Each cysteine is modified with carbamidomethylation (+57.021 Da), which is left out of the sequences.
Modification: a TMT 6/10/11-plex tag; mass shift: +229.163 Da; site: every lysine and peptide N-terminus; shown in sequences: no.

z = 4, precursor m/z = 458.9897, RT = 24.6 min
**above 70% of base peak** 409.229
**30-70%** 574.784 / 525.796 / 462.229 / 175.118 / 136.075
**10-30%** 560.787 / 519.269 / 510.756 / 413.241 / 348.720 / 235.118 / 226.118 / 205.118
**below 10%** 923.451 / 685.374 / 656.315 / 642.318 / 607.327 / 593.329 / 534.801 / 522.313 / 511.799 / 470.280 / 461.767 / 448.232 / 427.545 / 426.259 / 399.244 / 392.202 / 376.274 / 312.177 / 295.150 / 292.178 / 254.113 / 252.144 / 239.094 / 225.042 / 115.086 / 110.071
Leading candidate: RQS[+79.9663]LEPQYLPHR
ID confidence: very high
Molecular formula: C75[13C]4H127N23[15N]O24P; Calculated monoisotopic mass: 1831.9297 Da; Precursor mass error: -0.0 ppm; Bond coverage: 7 of 11; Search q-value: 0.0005; Source protein: non-specific serine/threonine protein kinase (sik2b, E7F378); Protein positions: 673-684; Taxon: Danio rerio
Identified fragments: {"110.071": "imm H", "136.075": "imm Y", "175.118": "y1", "205.118": "y3^2", "226.118": "int. PQ", "235.118": "int. PH", "292.178": "b3-98^2", "295.150": "y2-17", "312.177": "y2", "348.720": "b4-98^2", "392.202": "y3-17", "409.229": "y3", "413.241": "b5-98^2", "461.767": "b6-98^2", "462.229": "b5^2", "510.756": "b6^2", "522.313": "y4", "525.796": "b7-98^2", "574.784": "b7^2", "607.327": "b8-98^2", "656.315": "b8^2", "685.374": "y5", "923.451": "b5"}

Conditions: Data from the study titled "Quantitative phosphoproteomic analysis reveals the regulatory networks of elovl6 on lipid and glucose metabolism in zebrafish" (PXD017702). Material from Danio rerio was analysed. Enzyme used for proteolysis: trypsin. Instrument and fragmentation method: Q Exactive Plus, HCD.